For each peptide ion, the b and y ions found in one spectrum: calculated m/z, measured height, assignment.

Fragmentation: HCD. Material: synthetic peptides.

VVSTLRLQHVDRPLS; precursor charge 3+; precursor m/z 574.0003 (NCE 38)
<pre>
106.050   9 [y1]
110.071   15 [immonium H]
199.144   10 [b2]
286.176   3 [b3]
316.187   4 [y3]
472.288   16 [y4]
587.315   7 [y5]
667.389   4 [y11++]
686.383   12 [y6]
717.912   16 [y12++]
761.428   100 [y13++]
810.963   28 [y14++]
823.442   9 [y7]
897.552   4 [b8]
1064.585   3 [y9]
</pre>

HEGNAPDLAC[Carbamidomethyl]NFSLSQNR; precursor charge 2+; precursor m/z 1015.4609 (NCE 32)
<pre>
175.119   11 [y1]
267.109   84 [b2]
289.162   6 [y2]
324.130   8 [b3]
417.220   5 [y3]
438.173   29 [b4]
504.252   19 [y4]
509.210   72 [b5]
606.263   4 [b6]
617.337   8 [y5]
704.369   14 [y6]
721.290   17 [b7]
761.359   6 [y13++]
834.374   7 [b8]
851.437   11 [y7]
905.411   8 [b9]
965.480   13 [y8]
1065.442   2 [b10]
1125.511   29 [y9]
1179.485   3 [b11]
1196.548   34 [y10]
1309.632   42 [y11]
1424.659   8 [y12]
1521.711   100 [y13]
1526.669   2 [b14]
1592.749   19 [y14]
1706.792   10 [y15]
1763.813   42 [y16]
</pre>

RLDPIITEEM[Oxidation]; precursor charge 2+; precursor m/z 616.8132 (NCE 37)
<pre>
166.053   61 [y1]
270.192   4 [b2]
295.096   14 [y2]
385.219   100 [b3]
405.248   1 [b7++]
424.138   1 [y3]
482.272   9 [b4]
525.186   4 [y4]
595.356   39 [b5]
708.440   34 [b6]
809.488   11 [b7]
938.531   24 [b8]
1067.573   12 [b9]
</pre>

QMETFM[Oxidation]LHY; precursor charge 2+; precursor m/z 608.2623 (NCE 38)
<pre>
182.081   10 [y1]
260.106   4 [b2]
319.140   100 [y2]
363.668   3 [y5++]
389.149   4 [b3]
432.224   20 [y3]
517.725   2 [b8++]
579.260   19 [y4]
726.328   14 [y5]
827.376   10 [y6]
956.418   6 [y7]
1087.459   1 [y8]
</pre>

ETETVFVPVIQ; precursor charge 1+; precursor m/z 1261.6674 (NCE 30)
<pre>
147.076   12 [y1]
231.098   6 [b2]
260.160   53 [y2]
360.140   6 [b3]
456.282   100 [y4]
461.188   10 [b4]
555.350   10 [y5]
560.256   20 [b5]
707.325   13 [b6]
806.393   4 [b7]
</pre>

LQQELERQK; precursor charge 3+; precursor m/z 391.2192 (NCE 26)
<pre>
147.113   11 [y1]
242.150   37 [b2]
337.203   19 [y5++]
370.208   4 [b3]
401.725   19 [y6++]
431.272   26 [y3]
465.754   100 [y7++]
499.251   4 [b4]
529.783   100 [y8++]
560.315   30 [y4]
673.399   33 [y5]
802.442   22 [y6]
</pre>

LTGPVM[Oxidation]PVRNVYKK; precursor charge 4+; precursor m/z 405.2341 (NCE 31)
<pre>
147.113   34 [y1]
215.139   13 [b2]
272.160   2 [b3]
275.208   12 [y2]
335.206   1 [y8+++]
369.213   6 [b4]
384.218   1 [y9+++]
404.245   2 [y6++]
438.271   8 [y3]
449.592   32 [y11+++]
453.780   3 [y7++]
468.282   23 [b5]
468.599   8 [y12+++]
502.306   100 [y8++]
575.824   31 [y9++]
625.358   24 [y10++]
651.382   1 [y5]
673.884   11 [y11++]
702.395   8 [y12++]
1003.605   6 [y8]
</pre>

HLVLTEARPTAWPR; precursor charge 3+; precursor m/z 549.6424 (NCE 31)
<pre>
175.119   3 [y1]
251.150   34 [b2]
272.172   1 [y2]
350.219   6 [b3]
364.198   1 [y6++]
460.769   3 [b8++]
463.303   1 [b4]
477.767   21 [y8++]
542.288   2 [y9++]
592.812   7 [y10++]
649.354   25 [y11++]
693.393   2 [b6]
698.888   100 [y12++]
727.389   7 [y6]
755.430   46 [y13++]
</pre>

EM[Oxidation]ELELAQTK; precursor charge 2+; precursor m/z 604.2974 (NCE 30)
<pre>
147.113   48 [y1]
248.160   30 [y2]
277.085   18 [b2]
376.219   64 [y3]
406.128   9 [b3]
447.256   64 [y4]
560.340   76 [y5]
689.383   100 [y6]
802.467   45 [y7]
931.509   64 [y8]
1078.545   6 [y9]
</pre>